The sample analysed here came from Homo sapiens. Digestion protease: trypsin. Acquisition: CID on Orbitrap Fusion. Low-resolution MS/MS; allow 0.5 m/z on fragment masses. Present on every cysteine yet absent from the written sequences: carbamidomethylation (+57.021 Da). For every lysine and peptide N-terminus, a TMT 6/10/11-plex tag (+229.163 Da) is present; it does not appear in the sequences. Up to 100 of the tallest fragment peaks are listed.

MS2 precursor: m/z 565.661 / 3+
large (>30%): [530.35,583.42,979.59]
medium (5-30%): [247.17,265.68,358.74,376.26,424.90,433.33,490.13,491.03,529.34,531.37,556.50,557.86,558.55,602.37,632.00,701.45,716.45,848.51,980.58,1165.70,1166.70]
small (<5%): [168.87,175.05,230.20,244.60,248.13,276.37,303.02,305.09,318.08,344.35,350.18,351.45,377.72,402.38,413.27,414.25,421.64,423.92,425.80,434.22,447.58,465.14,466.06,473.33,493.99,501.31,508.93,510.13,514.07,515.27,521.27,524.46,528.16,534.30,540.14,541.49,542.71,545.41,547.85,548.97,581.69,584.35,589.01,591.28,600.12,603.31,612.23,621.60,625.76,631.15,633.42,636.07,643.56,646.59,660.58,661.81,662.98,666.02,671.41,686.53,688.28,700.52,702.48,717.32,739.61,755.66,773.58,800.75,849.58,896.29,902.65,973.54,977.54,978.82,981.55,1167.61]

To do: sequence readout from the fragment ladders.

Since the precursor at m/z 565.661 has charge 3+, its neutral mass is 1693.961 Da.

y series, read from the C-terminus, beginning at water plus a proton (19.018):
y1 376.26: +357.24 = K(+229.16)
y2 433.33: +57.07 = G
y3 530.35: +97.02 = P
y4 716.45: +186.10 = W
Gap between the last y ion and the whole peptide (MH+): 978.52 = an unassigned stretch

b series, read from the N-terminus, beginning at a proton (1.007):
b? 602.37: +601.36 = possibly W + W, after taking off the terminal +229.16
b? 701.45: +99.08 = V
b? 848.51: +147.06 = F
b? 979.59: +131.08 = M
b? 1165.70: +186.11 = W
Going from the last b ion to the whole peptide (MH+ minus water): 511.26 = an unassigned stretch

Sequence with mass gaps: <gap 601.36>VFMWPGK.

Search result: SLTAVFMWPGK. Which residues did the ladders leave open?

- [TMT6plex]-SLTA: calculated 601.364, observed 601.36
The peptide's calculated mass is 1693.963 Da.

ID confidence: 99%
Identified fragments: y1 376.26 | y2 433.33 | y3 530.35 | y3^2 265.68 | y4 716.45 | y4^2 358.74 | y9^2 633.42 | b4 602.37 | b5 701.45 | b6 848.51 | b6^2 424.90 | b7 979.59 | b7^2 490.13 | b8 1165.70 | b9^2 632.00 | y2+i 434.22 | b4+i 603.31 | b5+i 702.48 | y4+i 717.32 | b6+i 849.58 | b7+i 980.58 | b8+i 1166.70